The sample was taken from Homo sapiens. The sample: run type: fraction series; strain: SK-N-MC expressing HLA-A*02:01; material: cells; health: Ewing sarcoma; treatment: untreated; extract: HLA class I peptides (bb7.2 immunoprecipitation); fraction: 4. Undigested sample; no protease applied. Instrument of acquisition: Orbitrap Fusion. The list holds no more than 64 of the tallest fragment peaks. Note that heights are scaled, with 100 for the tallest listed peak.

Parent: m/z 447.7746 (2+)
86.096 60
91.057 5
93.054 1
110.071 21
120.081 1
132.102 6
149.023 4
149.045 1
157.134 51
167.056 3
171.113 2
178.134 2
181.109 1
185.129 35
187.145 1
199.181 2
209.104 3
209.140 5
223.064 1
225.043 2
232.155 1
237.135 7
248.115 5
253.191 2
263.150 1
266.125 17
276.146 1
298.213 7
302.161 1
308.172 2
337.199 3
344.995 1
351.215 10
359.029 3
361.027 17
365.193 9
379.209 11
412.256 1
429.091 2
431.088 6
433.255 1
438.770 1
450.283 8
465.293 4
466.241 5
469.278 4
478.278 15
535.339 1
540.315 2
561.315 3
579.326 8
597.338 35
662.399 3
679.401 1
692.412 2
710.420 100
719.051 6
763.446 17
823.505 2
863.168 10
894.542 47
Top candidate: ALLGAHVTI (0.99)
Explained intensity: 78%
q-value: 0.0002
Peak identities: immonium L/I = 86.10; immonium H = 110.07; y1 = 132.10; a2 = 157.13; internal LG = 171.11; internal AH-CO = 181.11; b2 = 185.13; internal AH = 209.10; internal HV-CO = 209.14; internal HV = 237.14; internal GAH = 266.13; b3 = 298.21; internal AHV = 308.17; internal GAHV = 365.19; internal LGAH = 379.21; y8^2 = 412.26; precursor-H2O^2 = 438.77; y4 = 469.28; y5 = 540.32; y6-H2O = 579.33; y6 = 597.34; b7 = 662.40; y7-H2O = 692.41; y7 = 710.42; b8 = 763.45; y8 = 823.51; precursor = 894.54